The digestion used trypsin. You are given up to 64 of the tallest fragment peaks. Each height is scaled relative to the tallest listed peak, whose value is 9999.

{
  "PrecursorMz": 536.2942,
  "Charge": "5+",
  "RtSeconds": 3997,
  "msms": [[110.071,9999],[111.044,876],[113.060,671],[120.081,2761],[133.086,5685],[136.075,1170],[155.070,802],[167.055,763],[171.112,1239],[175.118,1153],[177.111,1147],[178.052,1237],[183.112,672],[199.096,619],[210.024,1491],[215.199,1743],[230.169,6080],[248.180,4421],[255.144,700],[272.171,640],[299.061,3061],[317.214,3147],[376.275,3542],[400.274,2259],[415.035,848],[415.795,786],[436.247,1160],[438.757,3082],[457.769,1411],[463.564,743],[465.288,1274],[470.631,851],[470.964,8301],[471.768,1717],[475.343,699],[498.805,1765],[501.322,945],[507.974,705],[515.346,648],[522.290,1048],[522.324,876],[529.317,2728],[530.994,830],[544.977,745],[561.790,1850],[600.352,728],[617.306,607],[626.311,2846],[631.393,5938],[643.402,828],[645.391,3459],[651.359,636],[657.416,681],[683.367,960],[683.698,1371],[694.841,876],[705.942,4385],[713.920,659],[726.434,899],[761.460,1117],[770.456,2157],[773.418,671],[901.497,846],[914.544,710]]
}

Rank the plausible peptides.
[TMT6plex]-GLETPLRPPVHEMDNETRK[TMT6plex]
Match confidence: confident, 99%

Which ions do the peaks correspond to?
y1 at 376.28; y3++ at 317.21; y5++ at 438.76; y7++ at 561.79; y8++ at 626.31; y9++ at 694.84; y9+++ at 463.56; y15+++ at 683.37; b2 at 400.27; b3 at 529.32; b7++ at 498.81; b10++ at 645.39; b11++ at 713.92; y2-NH3 at 515.35; y8-H2O++ at 617.31; a3 at 501.32; immonium H at 110.07; whole tag at 230.17; y15+++ M+1 at 683.70